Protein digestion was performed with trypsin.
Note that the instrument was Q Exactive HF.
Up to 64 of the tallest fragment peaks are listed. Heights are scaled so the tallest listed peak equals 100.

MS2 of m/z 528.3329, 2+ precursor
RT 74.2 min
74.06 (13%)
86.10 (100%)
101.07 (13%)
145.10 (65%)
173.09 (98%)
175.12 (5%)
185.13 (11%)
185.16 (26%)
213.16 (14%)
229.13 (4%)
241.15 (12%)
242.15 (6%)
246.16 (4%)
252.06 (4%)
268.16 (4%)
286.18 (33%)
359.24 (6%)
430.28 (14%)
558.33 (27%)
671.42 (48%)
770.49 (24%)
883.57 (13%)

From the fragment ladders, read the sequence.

For the precursor at m/z 528.3329 in charge state 2+, the neutral mass is 1054.651 Da.

Starting from water plus a proton (19.018), the y series reads from the C-terminus:
y2 246.16: +227.14 = possibly A + R, or L/I + N, or Q + V
y3 359.24: +113.08 = L/I
y4 430.28: +71.04 = A
y5 558.33: +128.05 = Q
y6 671.42: +113.09 = L/I
y7 770.49: +99.07 = V
y8 883.57: +113.08 = L/I
Subtracting the last y ion from MH+: 172.09 = possibly A + T

With a proton (1.007) as the starting point, the b ladder from the N-terminus reads:
b2 173.09: +172.08 = possibly A + T
b3 286.18: +113.09 = L/I

Combined: <172.08>LVLQAL<227.14>. These steps give only the mass of each gap. L stands for leucine or isoleucine, which have the same mass.

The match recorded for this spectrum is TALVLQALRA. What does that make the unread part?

Gap 172.08 -> TA (172.085)
Gap 227.14 -> RA (227.138)
Total: 1054.650 Da calculated, 1054.651 Da from the precursor.

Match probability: 99%
Assignments: 74.06 -> a1, 86.10 -> L/I immonium, 101.07 -> Q immonium, 145.10 -> a2, 173.09 -> b2, 185.13 -> int. AL, 185.16 -> int. LV-28, 213.16 -> int. LV, 229.13 -> y2-17, 242.15 -> int. LQ, 246.16 -> y2, 268.16 -> b3-18, 286.18 -> b3, 359.24 -> y3, 430.28 -> y4, 558.33 -> y5, 671.42 -> y6, 770.49 -> y7, 883.57 -> y8